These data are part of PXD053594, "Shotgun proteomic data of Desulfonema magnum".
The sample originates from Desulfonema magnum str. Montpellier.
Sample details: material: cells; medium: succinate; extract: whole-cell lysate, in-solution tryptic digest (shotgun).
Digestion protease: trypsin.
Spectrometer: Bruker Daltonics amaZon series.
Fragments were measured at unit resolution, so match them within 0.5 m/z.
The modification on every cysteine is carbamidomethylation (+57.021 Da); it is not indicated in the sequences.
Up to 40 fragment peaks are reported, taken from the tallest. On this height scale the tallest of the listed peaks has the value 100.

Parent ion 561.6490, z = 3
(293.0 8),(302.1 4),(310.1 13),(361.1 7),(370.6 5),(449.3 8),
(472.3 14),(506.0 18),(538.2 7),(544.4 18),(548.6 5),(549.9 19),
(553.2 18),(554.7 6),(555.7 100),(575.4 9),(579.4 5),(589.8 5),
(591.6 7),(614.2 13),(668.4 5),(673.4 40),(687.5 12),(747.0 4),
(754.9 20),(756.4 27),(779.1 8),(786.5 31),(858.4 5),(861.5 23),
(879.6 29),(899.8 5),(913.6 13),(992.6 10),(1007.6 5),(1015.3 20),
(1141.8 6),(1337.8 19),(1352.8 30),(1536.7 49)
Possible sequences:
1) ATATPLIASAIESFYK (confidence 99%)
Mods: none | Molecular formula: C78H123N17O24 | Monoisotopic mass: 1681.8927 Da | Share of listed intensity explained: 63% | Bond coverage: 9 of 15 | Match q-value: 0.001 | Source protein: 2-dehydropantoate 2-reductase (dnm_025910, A0A975BJS9) | Location: 89-104 | Protein's organism: Desulfonema magnum | Stretches of unproven order: A1-T2, A3-I7, S9-A10
Fragment ions:
precursor-H2O+++	555.7
b15	1536.7
y5	673.4
y6	786.5
b10-H2O	879.6
y14++	756.4
y9	1015.3
b11++	506.0
y4	544.4
y2	310.1
b13++	614.2
b14++	687.5
b11-H2O	992.6
b10++	449.3
y2-NH3	293.0
b7	668.4
b8++	370.6
y14-H2O++	747.0